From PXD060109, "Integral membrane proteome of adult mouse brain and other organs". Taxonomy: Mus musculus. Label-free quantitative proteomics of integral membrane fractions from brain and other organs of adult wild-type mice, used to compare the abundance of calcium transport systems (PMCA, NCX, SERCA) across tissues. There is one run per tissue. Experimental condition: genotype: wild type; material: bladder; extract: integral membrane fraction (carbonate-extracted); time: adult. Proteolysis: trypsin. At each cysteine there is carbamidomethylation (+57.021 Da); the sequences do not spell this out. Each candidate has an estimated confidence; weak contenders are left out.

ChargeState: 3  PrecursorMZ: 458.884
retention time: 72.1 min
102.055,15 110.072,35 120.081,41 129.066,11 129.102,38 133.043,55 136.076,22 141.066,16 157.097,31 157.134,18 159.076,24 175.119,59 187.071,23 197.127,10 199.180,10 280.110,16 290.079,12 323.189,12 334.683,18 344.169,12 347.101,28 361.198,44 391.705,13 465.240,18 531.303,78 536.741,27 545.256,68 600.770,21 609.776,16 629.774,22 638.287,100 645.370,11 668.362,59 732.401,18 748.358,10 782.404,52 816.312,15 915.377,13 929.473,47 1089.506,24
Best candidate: VGECFNHAVWR
Probability: 0.99
Mods: only the fixed ones | Elemental formula: C61H87N19O16S | Monoisotopic mass: 1373.6299 Da | Share of listed intensity explained: 85% | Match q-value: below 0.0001 | Protein: Phosphatidylinositol-3-phosphatase SAC1 (Sacm1l, Q9EP69) | Residues: 81-91 | Organism: Mus musculus | Order not fixed by the main ion series: none
Annotation:
102.055,15[Imm-E] 110.072,35[Imm-H] 120.081,41[Imm-F] 129.066,11[?] 129.102,38[a2] 133.043,55[Imm-C(cam)] 136.076,22[?] 141.066,16[?] 157.097,31[b2] 157.134,18[?] 159.076,24[internal GE-CO] 175.119,59[y1] 187.071,23[internal GE] 197.127,10[?] 199.180,10[?] 280.110,16[?] 290.079,12[internal EC] 323.189,12[?] 334.683,18[y5 2+] 344.169,12[y2-NH3] 347.101,28[internal GEC] 361.198,44[y2] 391.705,13[y6 2+] 465.240,18[y7 2+] 531.303,78[y4] 536.741,27[y8-NH3 2+] 545.256,68[y8 2+] 600.770,21[b10 2+] 609.776,16[y9 2+] 629.774,22[y10-NH3 2+] 638.287,100[y10 2+] 645.370,11[?] 668.362,59[y5] 732.401,18[?] 748.358,10[?] 782.404,52[y6] 816.312,15[?] 915.377,13[b8] 929.473,47[y7] 1089.506,24[y8]